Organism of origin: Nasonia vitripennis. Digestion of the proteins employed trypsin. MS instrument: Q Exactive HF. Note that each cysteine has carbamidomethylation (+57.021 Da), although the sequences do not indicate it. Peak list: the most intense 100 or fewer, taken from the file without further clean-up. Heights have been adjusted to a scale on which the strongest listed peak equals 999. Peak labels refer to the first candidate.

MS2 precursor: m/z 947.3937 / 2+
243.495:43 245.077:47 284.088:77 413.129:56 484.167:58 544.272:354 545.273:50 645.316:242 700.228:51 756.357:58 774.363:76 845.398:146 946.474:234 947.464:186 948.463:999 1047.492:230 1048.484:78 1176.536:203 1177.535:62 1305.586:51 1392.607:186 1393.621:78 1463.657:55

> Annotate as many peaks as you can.
DE internal 245.077
b3-H2O 284.088
b4-H2O 413.129
b5-H2O 484.167
y5 544.272
y5 M+1 545.273
y6 645.316
y7-H2O 756.357
y7 774.363
y8 845.398
y10 1047.492
y11 1176.536
y11 M+1 1177.535
y12 1305.586
y13 1392.607
y13 M+1 1393.621
y14 1463.657

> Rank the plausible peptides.
EGDEASEETTAETPDANK
Match confidence: 99%

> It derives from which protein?
Hsp90 co-chaperone Cdc37 (A0A7M7QWB7), residues 354 to 371 (not unique: other genes encoding it, 1).

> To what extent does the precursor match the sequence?
Referenced to the computed m/z of 947.3952, the error is -1.6 ppm.